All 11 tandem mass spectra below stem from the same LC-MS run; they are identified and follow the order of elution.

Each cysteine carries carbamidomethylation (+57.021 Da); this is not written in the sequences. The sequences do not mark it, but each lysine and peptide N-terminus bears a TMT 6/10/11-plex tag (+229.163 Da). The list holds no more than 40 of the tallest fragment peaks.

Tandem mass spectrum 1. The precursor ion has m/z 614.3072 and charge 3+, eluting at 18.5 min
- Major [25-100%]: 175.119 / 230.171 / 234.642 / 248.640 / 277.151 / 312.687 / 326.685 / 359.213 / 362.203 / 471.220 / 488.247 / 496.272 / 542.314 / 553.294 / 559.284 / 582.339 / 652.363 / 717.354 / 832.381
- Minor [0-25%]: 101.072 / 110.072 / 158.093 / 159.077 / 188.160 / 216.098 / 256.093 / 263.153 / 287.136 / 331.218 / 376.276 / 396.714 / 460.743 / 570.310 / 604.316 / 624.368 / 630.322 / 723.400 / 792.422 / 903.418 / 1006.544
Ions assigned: 175.119: y1 | 488.247: y4 | 559.284: y5 | 630.322: y6 | 717.354: y7 | 832.381: y8 | 903.418: y9 | 359.213: b1 | 496.272: b2 | 248.640: b2^2+ | 553.294: b3 | 277.151: b3^2+ | 652.363: b4 | 326.685: b4^2+ | 723.400: b5 | 362.203: b5^2+ | 158.093: y1-NH3 | 287.136: y2-NH3 | 471.220: y4-NH3 | 792.422: b6-H2O | 396.714: b6-H2O^2+ | 460.743: b7-H2O^2+ | 331.218: a1 | 624.368: a4 | 159.077: internal AS | 216.098: internal SQ | 101.072: Q immonium | 110.072: H immonium | 230.171: cleaved tag
Possible sequences:
- EHGVASQADSAAPSER - high, 99%
Theoretical neutral mass: 1839.8914 Da | Intensity explained: 79% | Taxon: Mus musculus | Neutral mass: 1839.900 Da

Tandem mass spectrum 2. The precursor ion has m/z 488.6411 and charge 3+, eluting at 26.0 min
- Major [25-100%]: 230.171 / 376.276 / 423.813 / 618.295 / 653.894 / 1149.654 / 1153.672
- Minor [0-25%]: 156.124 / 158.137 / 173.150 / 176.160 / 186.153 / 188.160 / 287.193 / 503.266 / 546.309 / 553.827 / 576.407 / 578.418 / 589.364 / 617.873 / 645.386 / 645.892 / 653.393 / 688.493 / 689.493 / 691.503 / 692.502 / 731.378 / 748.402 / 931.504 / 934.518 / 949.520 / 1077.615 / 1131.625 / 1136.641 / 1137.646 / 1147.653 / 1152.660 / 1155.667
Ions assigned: 376.276: y1 | 423.813: y3^2+ | 589.364: y6^2+ | 287.193: b1 | 503.266: b3 | 618.295: b4 | 731.378: b5 | 230.171: cleaved tag
Possible sequences:
- GSEDLKK - high, 98%
Theoretical neutral mass: 1462.8964 Da | Intensity explained: 41% | Taxon: Mus musculus | Neutral mass: 1462.901 Da

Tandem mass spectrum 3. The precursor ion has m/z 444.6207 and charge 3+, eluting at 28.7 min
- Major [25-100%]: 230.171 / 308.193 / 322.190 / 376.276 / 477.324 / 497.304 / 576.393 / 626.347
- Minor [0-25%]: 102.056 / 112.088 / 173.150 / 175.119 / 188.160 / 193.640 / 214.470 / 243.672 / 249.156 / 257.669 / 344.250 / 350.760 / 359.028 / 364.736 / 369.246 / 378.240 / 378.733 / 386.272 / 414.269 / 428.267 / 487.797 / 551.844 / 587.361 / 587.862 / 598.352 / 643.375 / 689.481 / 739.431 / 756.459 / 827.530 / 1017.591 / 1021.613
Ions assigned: 376.276: y1 | 477.324: y2 | 576.393: y3 | 689.481: y4 | 386.272: b1 | 193.640: b1^2+ | 257.669: b2^2+ | 643.375: b3 | 322.190: b3^2+ | 756.459: b4 | 378.733: b4^2+ | 428.267: b5^2+ | 497.304: b2-NH3 | 249.156: b2-NH3^2+ | 626.347: b3-NH3 | 739.431: b4-NH3 | 102.056: E immonium | 112.088: R-NH3 immonium | 230.171: cleaved tag
Possible sequences:
- RQELVTK - high, 99%
Theoretical neutral mass: 1330.8338 Da | Intensity explained: 67% | Taxon: Mus musculus | Neutral mass: 1330.840 Da

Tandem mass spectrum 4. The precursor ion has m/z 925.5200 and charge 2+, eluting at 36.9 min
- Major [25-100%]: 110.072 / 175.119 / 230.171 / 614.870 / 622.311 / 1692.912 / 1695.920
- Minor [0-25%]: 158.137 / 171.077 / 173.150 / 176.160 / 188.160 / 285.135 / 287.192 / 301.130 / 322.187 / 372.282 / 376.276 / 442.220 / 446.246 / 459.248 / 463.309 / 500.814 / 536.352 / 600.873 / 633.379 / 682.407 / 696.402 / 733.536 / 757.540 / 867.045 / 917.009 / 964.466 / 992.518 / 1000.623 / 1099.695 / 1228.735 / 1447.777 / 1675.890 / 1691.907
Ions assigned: 175.119: y1 | 322.187: y2 | 459.248: y3 | 622.311: y4 | 964.466: y7 | 287.192: b1 | 757.540: b3 | 1000.623: b5 | 500.814: b5^2+ | 1099.695: b6 | 1228.735: b7 | 614.870: b7^2+ | 696.402: b8^2+ | 442.220: y3-NH3 | 372.282: a2 | 917.009: parent-NH3^2+ | 285.135: internal HF | 301.130: internal YH | 110.072: H immonium | 230.171: cleaved tag
Possible sequences:
- GLKENVEYHFR - high, 99%
Theoretical neutral mass: 1849.0252 Da | Intensity explained: 60% | Taxon: Mus musculus | Neutral mass: 1849.025 Da

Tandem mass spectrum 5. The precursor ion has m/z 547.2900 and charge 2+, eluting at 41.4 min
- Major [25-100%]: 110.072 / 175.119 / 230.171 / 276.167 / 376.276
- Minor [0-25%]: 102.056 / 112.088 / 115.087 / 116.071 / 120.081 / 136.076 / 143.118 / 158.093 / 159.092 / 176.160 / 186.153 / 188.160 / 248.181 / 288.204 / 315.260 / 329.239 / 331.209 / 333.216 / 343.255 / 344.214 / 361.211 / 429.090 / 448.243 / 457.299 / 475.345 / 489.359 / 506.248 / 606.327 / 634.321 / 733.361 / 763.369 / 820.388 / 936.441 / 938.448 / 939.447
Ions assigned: 175.119: y1 | 331.209: y3 | 733.361: y6 | 361.211: b1 | 448.243: b2 | 634.321: b3 | 763.369: b4 | 820.388: b5 | 158.093: y1-NH3 | 333.216: a1 | 606.327: a3 | 102.056: E immonium | 112.088: R-NH3 immonium | 159.092: W immonium | 230.171: cleaved tag
Possible sequences:
- MSWEGVR - high, 98%
Theoretical neutral mass: 1092.5589 Da | Intensity explained: 48% | Taxon: Mus musculus | Neutral mass: 1092.565 Da

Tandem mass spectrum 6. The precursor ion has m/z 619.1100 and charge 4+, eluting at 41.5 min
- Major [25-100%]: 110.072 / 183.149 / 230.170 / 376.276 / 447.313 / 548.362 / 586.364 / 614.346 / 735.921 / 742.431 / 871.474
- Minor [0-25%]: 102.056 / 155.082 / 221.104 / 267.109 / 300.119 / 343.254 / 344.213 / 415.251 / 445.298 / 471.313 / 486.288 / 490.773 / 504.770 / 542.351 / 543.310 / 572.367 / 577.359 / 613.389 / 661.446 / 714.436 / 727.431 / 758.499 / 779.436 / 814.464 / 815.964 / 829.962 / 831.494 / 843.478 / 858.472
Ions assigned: 376.276: y1 | 447.313: y2 | 548.362: y3 | 661.446: y4 | 758.499: y5 | 344.213: b1 | 415.251: b2 | 486.288: b3 | 543.310: b4 | 614.346: b5 | 727.431: b6 | 814.464: b7 | 586.364: b8^2+ | 735.921: b11^2+ | 779.436: b12^2+ | 829.962: b13^2+ | 858.472: b14^2+ | 577.359: b8-H2O^2+ | 155.082: internal GP | 300.119: internal PSD | 445.298: internal SK | 542.351: internal SKP | 230.170: cleaved tag
Possible sequences:
- NAAGAISKPSDSTGPITAK - fairly high, 90%
Theoretical neutral mass: 2472.4156 Da | Intensity explained: 57% | Taxon: Mus musculus | Neutral mass: 2472.411 Da

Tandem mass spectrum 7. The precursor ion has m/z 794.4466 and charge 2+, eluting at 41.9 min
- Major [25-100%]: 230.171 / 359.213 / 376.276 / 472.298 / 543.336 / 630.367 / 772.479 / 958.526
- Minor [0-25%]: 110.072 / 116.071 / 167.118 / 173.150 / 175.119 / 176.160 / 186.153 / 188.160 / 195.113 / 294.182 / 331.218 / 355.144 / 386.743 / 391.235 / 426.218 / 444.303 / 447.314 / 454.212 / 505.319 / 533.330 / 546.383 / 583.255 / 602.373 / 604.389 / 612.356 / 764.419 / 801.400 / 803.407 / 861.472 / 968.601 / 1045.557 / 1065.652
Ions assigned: 376.276: y1 | 505.319: y2 | 604.389: y3 | 764.419: y4 | 861.472: y5 | 958.526: y6 | 1045.557: y7 | 359.213: b1 | 472.298: b2 | 543.336: b3 | 630.367: b4 | 612.356: b4-H2O | 331.218: a1 | 444.303: a2 | 602.373: a4 | 167.118: internal PP-CO | 195.113: internal PP | 355.144: internal PPC | 454.212: internal PPCV | 583.255: internal PPCVE | 230.171: cleaved tag
Possible sequences:
- EIASPPCVEK - high, 99%
Theoretical neutral mass: 1586.8744 Da | Intensity explained: 70% | Taxon: Mus musculus | Neutral mass: 1586.879 Da

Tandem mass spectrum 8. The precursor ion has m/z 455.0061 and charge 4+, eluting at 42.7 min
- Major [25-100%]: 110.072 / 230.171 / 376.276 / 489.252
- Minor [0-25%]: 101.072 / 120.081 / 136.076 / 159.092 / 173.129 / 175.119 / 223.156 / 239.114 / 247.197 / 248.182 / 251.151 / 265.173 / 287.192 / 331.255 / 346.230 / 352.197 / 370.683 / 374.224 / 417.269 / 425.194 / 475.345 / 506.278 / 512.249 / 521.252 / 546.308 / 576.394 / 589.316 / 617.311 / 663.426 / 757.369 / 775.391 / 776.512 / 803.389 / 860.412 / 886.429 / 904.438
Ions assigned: 376.276: y1 | 475.345: y2 | 576.394: y3 | 663.426: y4 | 776.512: y5 | 287.192: b1 | 374.224: b2 | 489.252: b3 | 617.311: b4 | 803.389: b5 | 904.438: b6 | 521.252: b7^2+ | 886.429: b6-H2O | 512.249: b7-H2O^2+ | 346.230: a2 | 589.316: a4 | 775.391: a5 | 223.156: internal HI-CO | 239.114: internal TH | 251.151: internal HI | 352.197: internal THI | 425.194: internal WTH | 101.072: Q immonium | 110.072: H immonium | 159.092: W immonium | 230.171: cleaved tag
Possible sequences:
- GSDQWTHISTVK - high, 99%
Theoretical neutral mass: 1815.9885 Da | Intensity explained: 85% | Taxon: Mus musculus | Neutral mass: 1815.995 Da

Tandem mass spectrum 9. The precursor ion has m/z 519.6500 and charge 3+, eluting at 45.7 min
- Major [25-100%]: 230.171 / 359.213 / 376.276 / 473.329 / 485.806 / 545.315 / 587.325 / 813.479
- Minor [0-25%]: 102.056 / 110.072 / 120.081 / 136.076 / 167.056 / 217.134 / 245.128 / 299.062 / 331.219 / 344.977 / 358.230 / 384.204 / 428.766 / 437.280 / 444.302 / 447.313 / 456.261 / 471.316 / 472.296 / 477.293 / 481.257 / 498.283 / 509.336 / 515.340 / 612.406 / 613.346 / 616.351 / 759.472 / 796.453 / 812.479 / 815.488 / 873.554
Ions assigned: 376.276: y1 | 473.329: y2 | 873.554: y5 | 437.280: y5^2+ | 485.806: y6^2+ | 359.213: b1 | 472.296: b2 | 587.325: b3 | 612.406: y3-NH3 | 759.472: y4-NH3 | 428.766: y5-NH3^2+ | 477.293: y6-NH3^2+ | 331.219: a1 | 444.302: a2 | 217.134: internal PF-CO | 245.128: internal PF | 498.283: internal PPFR | 102.056: E immonium | 120.081: F immonium | 230.171: cleaved tag
Possible sequences:
- EIDPPFRPK - fairly high, 90%
Theoretical neutral mass: 1555.9128 Da | Intensity explained: 72% | Taxon: Mus musculus | Neutral mass: 1555.928 Da

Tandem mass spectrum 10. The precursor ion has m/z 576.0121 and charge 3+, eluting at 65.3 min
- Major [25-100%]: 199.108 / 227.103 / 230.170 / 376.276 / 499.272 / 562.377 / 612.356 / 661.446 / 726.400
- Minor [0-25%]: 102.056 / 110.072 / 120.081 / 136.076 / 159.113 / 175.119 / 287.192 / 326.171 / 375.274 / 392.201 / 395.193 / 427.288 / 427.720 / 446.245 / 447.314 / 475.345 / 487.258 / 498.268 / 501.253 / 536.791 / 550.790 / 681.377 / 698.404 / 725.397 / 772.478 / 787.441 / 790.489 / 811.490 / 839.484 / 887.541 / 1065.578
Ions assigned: 376.276: y1 | 475.345: y2 | 562.377: y3 | 661.446: y4 | 790.489: y5 | 887.541: y6 | 287.192: b1 | 499.272: b3 | 612.356: b4 | 726.400: b5 | 839.484: b6 | 1065.578: b8 | 772.478: y5-H2O | 698.404: a5 | 811.490: a6 | 199.108: internal PE-CO | 227.103: internal PE | 326.171: internal PDI | 102.056: E immonium | 230.170: cleaved tag
Possible sequences:
- GPDINLPEVSVK - high, 99%
Theoretical neutral mass: 1725.0078 Da | Intensity explained: 85% | Taxon: Mus musculus | Neutral mass: 1725.014 Da

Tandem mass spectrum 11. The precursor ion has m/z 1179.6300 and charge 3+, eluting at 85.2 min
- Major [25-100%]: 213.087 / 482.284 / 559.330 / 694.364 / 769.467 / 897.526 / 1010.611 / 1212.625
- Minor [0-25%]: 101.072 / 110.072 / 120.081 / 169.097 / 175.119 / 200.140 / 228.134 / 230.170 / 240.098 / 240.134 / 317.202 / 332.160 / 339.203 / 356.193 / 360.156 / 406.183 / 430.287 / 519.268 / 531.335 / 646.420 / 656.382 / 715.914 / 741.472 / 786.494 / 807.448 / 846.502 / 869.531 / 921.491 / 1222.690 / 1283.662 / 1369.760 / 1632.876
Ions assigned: 175.119: y1 | 482.284: y4 | 694.364: y6 | 807.448: y7 | 921.491: y8 | 1212.625: y11 | 1283.662: y12 | 317.202: b1 | 430.287: b2 | 559.330: b3 | 656.382: b4 | 769.467: b5 | 897.526: b6 | 1010.611: b7 | 1222.690: b9 | 1369.760: b10 | 531.335: a3 | 741.472: a5 | 869.531: a6 | 169.097: internal PA | 200.140: internal NI-CO | 213.087: internal PD | 228.134: internal NI | 240.134: internal PAA | 339.203: internal PLQ | 360.156: internal PDF | 406.183: internal PGHN | 519.268: internal PGHNI | 101.072: Q immonium | 110.072: H immonium | 120.081: F immonium | 230.170: cleaved tag
Possible sequences:
- SLEPLQLPDFPAAVSGPSAFAPGHNIPDHGLR - high, 99%
Theoretical neutral mass: 3535.8415 Da | Intensity explained: 90% | Taxon: Mus musculus | Neutral mass: 3535.868 Da

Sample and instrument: The sample derives from Mus musculus. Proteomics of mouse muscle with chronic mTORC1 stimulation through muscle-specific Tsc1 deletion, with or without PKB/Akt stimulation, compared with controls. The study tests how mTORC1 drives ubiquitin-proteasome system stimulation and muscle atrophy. Gastrocnemius or tibialis anterior lysed in SDC, trypsin digested, TMT 10-plex labeled, high-pH fractionated into 12 fractions; nanoLC (EASY-nLC 1000, C18, 90 min gradient) on Q Exactive HF, HCD. Recorded for this sample: material: skeletal muscle. Proteins were digested with trypsin. Note that the instrument was Q Exactive HF.